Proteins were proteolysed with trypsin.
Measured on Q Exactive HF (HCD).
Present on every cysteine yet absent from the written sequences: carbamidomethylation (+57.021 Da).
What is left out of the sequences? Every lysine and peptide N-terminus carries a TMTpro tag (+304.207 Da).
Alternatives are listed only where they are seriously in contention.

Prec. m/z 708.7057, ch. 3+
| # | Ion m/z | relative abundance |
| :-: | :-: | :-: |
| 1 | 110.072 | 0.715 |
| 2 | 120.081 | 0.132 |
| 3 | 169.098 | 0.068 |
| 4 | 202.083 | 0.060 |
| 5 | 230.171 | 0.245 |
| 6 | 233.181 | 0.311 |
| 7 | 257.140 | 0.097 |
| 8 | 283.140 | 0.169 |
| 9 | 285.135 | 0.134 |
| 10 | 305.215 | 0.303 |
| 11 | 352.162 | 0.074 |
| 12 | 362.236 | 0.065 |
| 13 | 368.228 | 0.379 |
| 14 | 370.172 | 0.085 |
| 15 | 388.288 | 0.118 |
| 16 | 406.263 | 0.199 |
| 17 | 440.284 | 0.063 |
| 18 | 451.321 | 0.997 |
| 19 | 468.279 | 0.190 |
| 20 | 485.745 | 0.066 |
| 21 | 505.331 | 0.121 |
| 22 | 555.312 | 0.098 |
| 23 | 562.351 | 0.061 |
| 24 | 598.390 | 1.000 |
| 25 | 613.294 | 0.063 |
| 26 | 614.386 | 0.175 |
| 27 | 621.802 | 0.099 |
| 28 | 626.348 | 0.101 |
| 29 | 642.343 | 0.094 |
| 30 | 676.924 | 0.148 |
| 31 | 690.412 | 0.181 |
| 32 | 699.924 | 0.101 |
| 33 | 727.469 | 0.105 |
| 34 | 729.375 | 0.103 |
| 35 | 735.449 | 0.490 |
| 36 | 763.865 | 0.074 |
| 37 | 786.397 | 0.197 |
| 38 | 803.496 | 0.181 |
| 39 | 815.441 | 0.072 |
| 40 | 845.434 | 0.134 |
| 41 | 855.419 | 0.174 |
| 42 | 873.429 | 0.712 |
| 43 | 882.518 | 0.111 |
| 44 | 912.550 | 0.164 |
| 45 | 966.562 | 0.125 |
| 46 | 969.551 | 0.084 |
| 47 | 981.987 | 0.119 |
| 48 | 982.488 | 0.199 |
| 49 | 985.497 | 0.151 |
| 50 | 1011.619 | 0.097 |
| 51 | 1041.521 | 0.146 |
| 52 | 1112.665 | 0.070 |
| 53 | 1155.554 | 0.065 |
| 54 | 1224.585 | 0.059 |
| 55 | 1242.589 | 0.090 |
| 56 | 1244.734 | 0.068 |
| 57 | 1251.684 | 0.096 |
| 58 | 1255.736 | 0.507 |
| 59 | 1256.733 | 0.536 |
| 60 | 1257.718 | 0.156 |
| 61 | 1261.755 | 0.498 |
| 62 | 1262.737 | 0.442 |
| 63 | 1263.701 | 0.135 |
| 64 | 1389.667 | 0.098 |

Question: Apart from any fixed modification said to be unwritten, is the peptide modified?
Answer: None to report.

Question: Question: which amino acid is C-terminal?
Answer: That is lysine (K).

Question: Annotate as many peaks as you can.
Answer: 451.321 = y1, 598.390 = y2, 735.449 = y3, 368.228 = y3 2+, 882.518 = y4, 969.551 = y5, 1251.684 = y8, 626.348 = y8 2+, 468.279 = b1, 555.312 = b2, 642.343 = b3, 729.375 = b4, 786.397 = b5, 873.429 = b6, 1041.521 = b8, 1155.554 = b9, 1242.589 = b10, 1389.667 = b11, 763.865 = b12 2+, 855.419 = b6-H2O, 1224.585 = b10-H2O, 440.284 = a1, 845.434 = a6, 169.098 = PA internal, 202.083 = NS internal, 257.140 = FH-CO internal, 283.140 = PAN internal, 285.135 = FH internal, 370.172 = SPAN internal, 110.072 = imm. H, 120.081 = imm. F, 305.215 = whole tag

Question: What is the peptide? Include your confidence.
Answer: YSSSGSPANSFHFK
Reliability: 99%